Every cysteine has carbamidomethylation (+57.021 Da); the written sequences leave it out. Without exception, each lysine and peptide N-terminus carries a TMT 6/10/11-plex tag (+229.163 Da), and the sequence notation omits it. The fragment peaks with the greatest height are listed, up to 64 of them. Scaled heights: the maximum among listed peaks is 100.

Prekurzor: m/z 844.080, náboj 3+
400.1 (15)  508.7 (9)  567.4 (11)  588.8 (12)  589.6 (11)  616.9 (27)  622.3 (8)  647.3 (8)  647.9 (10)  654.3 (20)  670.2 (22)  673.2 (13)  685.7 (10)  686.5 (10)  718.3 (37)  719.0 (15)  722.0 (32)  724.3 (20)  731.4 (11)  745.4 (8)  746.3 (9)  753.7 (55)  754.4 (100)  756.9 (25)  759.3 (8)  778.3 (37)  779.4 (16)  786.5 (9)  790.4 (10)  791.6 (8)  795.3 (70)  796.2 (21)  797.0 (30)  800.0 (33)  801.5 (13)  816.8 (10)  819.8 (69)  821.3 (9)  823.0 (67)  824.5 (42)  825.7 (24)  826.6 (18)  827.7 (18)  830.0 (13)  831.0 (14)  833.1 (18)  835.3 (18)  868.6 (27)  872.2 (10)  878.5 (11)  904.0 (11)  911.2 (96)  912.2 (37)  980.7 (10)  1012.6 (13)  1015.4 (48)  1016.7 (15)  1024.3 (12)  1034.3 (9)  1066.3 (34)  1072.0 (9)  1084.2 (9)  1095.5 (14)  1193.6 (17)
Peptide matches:
* M[+15.9949]LPHAPGVQMQAIPEDAVHED: 95%
PTMs: oxidation on M1
Chemical formula: C106[13C]4H173N28[15N]O35S2
Calculated monoisotopic mass: 2529.2195 Da
Share of listed intensity explained: 45%
Protein: Histone deacetylase 2 (HDAC2, Q92769)
Location: 373-393
Protein's organism: Homo sapiens
Observed mass: 2529.218 Da
Peptide ends: one end was not made by the enzyme
Order not fixed by the main ion series: M1-H4, G7-Q9, P14-A17, H19-E20
Fragment annotation: 400.1 (y3 +HED), 911.2 (y8), 1024.3 (y9 +I), 1095.5 (y10 +A), 819.8 (y15++), 868.6 (y16++ +P), 904.0 (y17++ +A), 724.3 (b4), 795.3 (b5 +A), 588.8 (b9++), 654.3 (b10++ +M), 718.3 (b11++ +Q), 754.4 (b12++ +A), 1016.7 (b17++), 1066.3 (b18++ +V), 800.0 (b20+++ +HE), 801.5 (b13-H2O++), 796.2 (b5 iso1), 912.2 (y8 iso1)

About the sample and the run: This one is from Homo sapiens. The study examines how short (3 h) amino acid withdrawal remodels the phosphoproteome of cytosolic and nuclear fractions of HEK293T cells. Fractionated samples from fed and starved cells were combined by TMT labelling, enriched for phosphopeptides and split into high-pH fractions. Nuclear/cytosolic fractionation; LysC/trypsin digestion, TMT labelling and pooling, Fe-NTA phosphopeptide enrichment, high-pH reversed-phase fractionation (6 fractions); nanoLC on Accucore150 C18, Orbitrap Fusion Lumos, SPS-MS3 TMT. Experimental condition: strain: HEK293T; material: cells; extract: phosphopeptide enrichment (Fe-NTA); fraction: 5. The protease here was trypsin. Instrument: Orbitrap Fusion Lumos, CID. Fragments were measured at unit resolution, so match them within 0.5 m/z.